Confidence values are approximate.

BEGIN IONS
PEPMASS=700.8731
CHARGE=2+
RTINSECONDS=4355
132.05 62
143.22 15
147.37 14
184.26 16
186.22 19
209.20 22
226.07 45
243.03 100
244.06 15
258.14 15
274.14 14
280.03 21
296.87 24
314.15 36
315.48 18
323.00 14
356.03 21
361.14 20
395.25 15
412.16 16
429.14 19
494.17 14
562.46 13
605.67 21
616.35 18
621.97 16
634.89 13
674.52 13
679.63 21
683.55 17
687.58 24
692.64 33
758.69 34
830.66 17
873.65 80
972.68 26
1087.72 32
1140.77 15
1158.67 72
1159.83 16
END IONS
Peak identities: {"y1 +K": 147.37, "y3 +LT": 361.14, "y6 +LAA": 616.35, "y7 +A": 687.58, "y8 +A": 758.69, "y9 +D": 873.65, "y10 +V": 972.68, "y11 +D": 1087.72, "y12 +A": 1158.67, "b2 +NQ": 243.03, "b3 +A": 314.15, "b4 +D": 429.14, "b2-NH3": 226.07, "b4-NH3": 412.16, "y12 M+1": 1159.83}
Likeliest peptide: NQADVDAALAALTK [high, 99%]
Chemical formula: C59H101N17O22; Calculated monoisotopic mass: 1399.7307 Da; Share of listed intensity explained: 53%; Cleavages seen: 9 of 13

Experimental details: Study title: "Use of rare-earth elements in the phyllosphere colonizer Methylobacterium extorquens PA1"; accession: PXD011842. The sample analysed here came from Methylorubrum extorquens PA1. Experimental condition: strain: PA1; material: bacterial cells. Protein digestion was performed with trypsin. Spectra were acquired by HCD fragmentation; the instrument was Orbitrap Fusion. Fragments were measured at unit resolution, so match them within 0.5 m/z.